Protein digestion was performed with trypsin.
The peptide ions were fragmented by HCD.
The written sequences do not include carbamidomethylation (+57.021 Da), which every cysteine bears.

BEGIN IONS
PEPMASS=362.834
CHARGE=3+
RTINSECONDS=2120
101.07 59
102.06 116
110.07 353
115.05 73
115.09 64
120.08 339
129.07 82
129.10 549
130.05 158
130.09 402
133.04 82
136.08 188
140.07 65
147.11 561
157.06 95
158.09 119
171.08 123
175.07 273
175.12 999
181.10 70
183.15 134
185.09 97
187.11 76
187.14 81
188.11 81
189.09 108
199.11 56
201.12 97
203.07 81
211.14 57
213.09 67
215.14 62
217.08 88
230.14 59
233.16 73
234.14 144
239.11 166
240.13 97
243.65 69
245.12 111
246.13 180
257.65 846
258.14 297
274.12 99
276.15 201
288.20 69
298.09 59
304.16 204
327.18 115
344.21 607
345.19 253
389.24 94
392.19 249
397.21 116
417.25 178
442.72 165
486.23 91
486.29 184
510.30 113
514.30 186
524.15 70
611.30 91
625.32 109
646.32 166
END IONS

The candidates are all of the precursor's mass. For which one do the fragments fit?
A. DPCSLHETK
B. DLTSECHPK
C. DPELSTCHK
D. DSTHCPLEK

The peptide is DSTHCPLEK (D). b and y ions matched in the spectrum: 3 for A, 2 for B, 3 for C and 10 for D.

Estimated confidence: confident, 99%
Annotation: y1 (147.11), y1-H2O (129.10), y1-NH3 (130.09), immonium H (110.07), y2-H2O (258.14), a2 (175.07), y6++ (392.19), y2 (276.15), y4 (486.29), y5 (646.32), y7++ (442.72), immonium E (102.06), y3 (389.24), y8++ (486.23), immonium C(cam) (133.04), b2 (203.07), y4++ (243.65)